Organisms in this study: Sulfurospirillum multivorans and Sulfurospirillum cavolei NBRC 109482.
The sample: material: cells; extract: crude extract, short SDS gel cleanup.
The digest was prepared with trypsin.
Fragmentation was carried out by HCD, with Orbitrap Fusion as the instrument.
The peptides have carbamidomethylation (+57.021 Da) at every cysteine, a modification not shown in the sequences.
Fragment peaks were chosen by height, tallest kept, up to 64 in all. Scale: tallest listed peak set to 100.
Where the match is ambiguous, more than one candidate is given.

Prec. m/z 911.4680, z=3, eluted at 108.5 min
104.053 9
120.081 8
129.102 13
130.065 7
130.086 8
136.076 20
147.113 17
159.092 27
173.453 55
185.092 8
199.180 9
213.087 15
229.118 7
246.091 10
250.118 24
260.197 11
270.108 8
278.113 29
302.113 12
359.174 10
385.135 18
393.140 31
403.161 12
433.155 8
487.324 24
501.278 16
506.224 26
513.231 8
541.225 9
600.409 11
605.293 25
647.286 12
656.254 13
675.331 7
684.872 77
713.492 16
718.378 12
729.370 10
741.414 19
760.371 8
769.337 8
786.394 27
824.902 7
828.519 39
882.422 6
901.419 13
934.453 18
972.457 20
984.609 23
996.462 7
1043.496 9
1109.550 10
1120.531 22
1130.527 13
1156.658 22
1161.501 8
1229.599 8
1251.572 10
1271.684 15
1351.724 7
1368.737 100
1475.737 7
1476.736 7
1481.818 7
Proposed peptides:
#1 NYDLVLTDWMLPDGDGVDLINLIK	very strong, 99%
Mods: none
Elemental formula: C124H194N28O39S
Theoretical neutral mass: 2731.3779 Da
Precursor error: +1.6 ppm
Share of listed intensity explained: 70%
Backbone bonds with an ion: 18 of 23
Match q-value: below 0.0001
Protein: Two-component system response regulator (SMUL_0314, A0AA86AJC0)
Protein positions: 44-67
Protein's organism: Sulfurospirillum multivorans
Order taken from the database: N1-Y2, T7-D8, G14-D15, G16-V17, N21-L22
What each peak is: M immonium (104.05) | y_1-H2O (129.10) | y_1-NH3 (130.09) | Y immonium (136.08) | y_1 (147.11) | W immonium (159.09) | int(PD-CO) (185.09) | int(PD) (213.09) | int(DL) (229.12) | a_2 (250.12) | y_2 (260.20) | int(PDG) (270.11) | b_2 (278.11) | int(DW) (302.11) | int(PDGD) (385.14) | b_3 (393.14) | int(TDW) (403.16) | int(DWM) (433.16) | y_4 (487.32) | b_4 (506.22) | int(PDGDGV) (541.23) | y_5 (600.41) | b_5 (605.29) | y_13²⁺ (684.87) | y_6 (713.49) | b_6 (718.38) | y_14²⁺ (741.41) | y_7 (828.52) | b_8 (934.45) | y_9 (984.61) | b_9 (1120.53) | y_11 (1156.66) | b_10 (1251.57) | y_12 (1271.68) | y_13 (1368.74) | y_14 (1481.82)